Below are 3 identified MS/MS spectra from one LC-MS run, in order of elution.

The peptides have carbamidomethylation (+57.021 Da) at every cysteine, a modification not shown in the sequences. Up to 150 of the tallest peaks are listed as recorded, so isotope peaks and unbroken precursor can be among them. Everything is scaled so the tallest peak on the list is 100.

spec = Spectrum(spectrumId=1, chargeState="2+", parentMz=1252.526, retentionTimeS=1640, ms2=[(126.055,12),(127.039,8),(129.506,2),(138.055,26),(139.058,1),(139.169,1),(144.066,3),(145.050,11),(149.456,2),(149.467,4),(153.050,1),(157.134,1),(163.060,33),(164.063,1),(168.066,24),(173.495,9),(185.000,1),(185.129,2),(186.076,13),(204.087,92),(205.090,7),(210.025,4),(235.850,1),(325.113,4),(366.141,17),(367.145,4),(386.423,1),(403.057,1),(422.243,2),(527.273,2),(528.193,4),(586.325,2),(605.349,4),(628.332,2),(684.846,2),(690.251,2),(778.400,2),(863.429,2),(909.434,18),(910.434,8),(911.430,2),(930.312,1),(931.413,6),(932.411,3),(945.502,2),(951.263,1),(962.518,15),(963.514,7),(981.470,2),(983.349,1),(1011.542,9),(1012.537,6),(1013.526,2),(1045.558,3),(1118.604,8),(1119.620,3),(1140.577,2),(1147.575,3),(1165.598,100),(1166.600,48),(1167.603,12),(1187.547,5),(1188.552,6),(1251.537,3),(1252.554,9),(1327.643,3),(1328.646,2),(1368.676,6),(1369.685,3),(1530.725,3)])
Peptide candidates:
* AILDN[Glycan:HexNAc2Hex7]TTSK isolated at M+1 90%
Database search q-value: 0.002 | Order taken from the database: A1-I2, L3-N5, T7-K9
Peak labels:
Y1	1165.598
HexNAc	204.087
Y1 iso1	1166.600
HexNAc fragment	138.055
HexNAc-2H2O	168.066
HexHexNAc	366.141
Y0	962.518
HexNAc-H2O	186.076
Y1 iso2	1167.603
Y0 iso1	963.514
HexNAc iso1	205.090
Y2	1368.676
Hex2HexNAc	528.193
HexHexNAc iso1	367.145
Y3	1530.725
Y2 iso1	1369.685
HexNAc fragment	144.066
b2	185.129
Y2++	684.846
y7	778.400
b5	527.273
b6	628.332
HexNAc fragment iso1	139.058
a2	157.134

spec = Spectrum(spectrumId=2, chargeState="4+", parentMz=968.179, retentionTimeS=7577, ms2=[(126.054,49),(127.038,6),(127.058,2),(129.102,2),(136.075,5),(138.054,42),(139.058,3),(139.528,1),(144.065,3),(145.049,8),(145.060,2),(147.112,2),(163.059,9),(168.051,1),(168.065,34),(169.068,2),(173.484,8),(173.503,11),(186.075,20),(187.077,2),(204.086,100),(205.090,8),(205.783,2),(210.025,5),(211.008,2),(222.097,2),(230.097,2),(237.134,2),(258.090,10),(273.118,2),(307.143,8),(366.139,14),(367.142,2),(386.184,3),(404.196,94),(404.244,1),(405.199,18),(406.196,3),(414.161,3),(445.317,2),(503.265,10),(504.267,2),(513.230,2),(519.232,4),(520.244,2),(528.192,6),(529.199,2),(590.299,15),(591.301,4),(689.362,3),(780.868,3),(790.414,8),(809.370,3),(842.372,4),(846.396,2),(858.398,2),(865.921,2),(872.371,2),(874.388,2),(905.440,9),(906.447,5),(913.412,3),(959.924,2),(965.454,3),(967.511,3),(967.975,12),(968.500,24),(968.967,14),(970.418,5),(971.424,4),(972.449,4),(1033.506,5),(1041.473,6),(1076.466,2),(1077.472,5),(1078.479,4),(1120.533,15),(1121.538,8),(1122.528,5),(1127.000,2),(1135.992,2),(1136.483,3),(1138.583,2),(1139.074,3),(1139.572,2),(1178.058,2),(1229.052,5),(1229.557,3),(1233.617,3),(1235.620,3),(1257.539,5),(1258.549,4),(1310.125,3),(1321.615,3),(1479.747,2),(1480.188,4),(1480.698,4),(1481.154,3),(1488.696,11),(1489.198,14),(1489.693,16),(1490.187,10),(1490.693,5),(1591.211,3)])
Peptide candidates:
* N[Glycan:HexNAc2Hex3]GTSFDIHYGSGSLSGYLSQDTVSVPCK isolated at M+1 90%
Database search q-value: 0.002 | Order taken from the database: N1-T3, S4-D6, I7-Y17
Peak labels:
HexNAc	204.086
y3	404.196
HexNAc fragment	138.054
HexNAc-2H2O	168.065
HexNAc-H2O	186.075
y3 iso1	405.199
Y0++ iso2	1489.693
y5	590.299
y10	1120.533
HexHexNAc	366.139
Y0++ iso1	1489.198
Y0++	1488.696
y4	503.265
Y0++ iso3	1490.187
int PC	258.090
y8	905.440
y2	307.143
HexNAc iso1	205.090
y7	790.414
y10 iso1	1121.538
Hex2HexNAc	528.192
immonium Y	136.075
b24-NH3++	1229.052
y8 iso1	906.447
y9	1033.506
b19++	972.449
y5 iso1	591.301
HexNAc fragment iso1	139.058
y6	689.362
y11	1233.617
HexNAc fragment	144.065
b24-NH3++ iso1	1229.557
y3-H2O	386.184
y4 iso1	504.267
Y2++++	846.396
int PC-CO	230.097
HexNAc-2H2O iso1	169.068
b22-NH3++	1135.992
b17++	872.371
y1	147.112
Hex2HexNAc iso1	529.199
y22++	1178.058
HexNAc-H2O iso1	187.077
b3	273.118
HexHexNAc iso1	367.142
int GS	145.060
y1-H2O	129.102

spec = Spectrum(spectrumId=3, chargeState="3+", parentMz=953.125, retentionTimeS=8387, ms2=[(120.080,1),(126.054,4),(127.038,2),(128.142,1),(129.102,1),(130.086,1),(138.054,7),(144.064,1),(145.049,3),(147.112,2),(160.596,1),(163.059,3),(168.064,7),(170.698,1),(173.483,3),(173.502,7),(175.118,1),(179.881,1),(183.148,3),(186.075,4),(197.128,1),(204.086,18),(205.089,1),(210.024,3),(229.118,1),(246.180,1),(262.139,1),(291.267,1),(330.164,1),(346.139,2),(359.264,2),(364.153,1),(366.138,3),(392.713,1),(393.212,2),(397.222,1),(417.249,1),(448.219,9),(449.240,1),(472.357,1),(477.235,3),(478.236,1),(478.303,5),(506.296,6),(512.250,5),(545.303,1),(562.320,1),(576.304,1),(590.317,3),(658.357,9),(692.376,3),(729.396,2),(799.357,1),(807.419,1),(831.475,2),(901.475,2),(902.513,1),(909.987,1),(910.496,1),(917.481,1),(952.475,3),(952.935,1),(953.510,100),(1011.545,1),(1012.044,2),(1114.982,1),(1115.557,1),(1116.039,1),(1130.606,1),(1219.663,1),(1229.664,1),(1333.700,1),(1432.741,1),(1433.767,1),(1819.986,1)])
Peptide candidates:
* FSELIVNNATEELLVK carrying about 1038 Da of N-glycan of unsettled composition 90%
Peak labels:
HexNAc	204.086
HexNAc-2H2O	168.064
HexNAc fragment	138.054
HexNAc-H2O	186.075
HexHexNAc	366.138
b4	477.235
b5	590.317
y1	147.112
y7	831.475
y3	359.264
b3-H2O	346.139
Y1++ iso1	1012.044
Y0++	909.987
y11	1229.664
y8	902.513
y10	1130.606
b3	364.153
int SEL	330.164
a5	562.320
b4 iso1	478.236
HexNAc iso1	205.089
a4	449.240
Y0++ iso1	910.496
immonium F	120.080
b8	917.481
y4	472.357
Y1++	1011.545
y1-NH3	130.086
y2	246.180
HexNAc fragment	144.064
y1-H2O	129.102

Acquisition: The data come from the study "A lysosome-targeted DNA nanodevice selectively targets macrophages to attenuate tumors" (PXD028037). The sample originates from Mus musculus. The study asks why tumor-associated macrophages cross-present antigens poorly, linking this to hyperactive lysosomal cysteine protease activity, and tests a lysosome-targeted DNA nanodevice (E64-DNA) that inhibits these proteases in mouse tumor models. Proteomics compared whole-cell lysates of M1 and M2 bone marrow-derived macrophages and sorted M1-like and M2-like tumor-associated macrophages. Cleavage enzyme: trypsin. Run on Orbitrap Fusion Lumos, fragmented with HCD.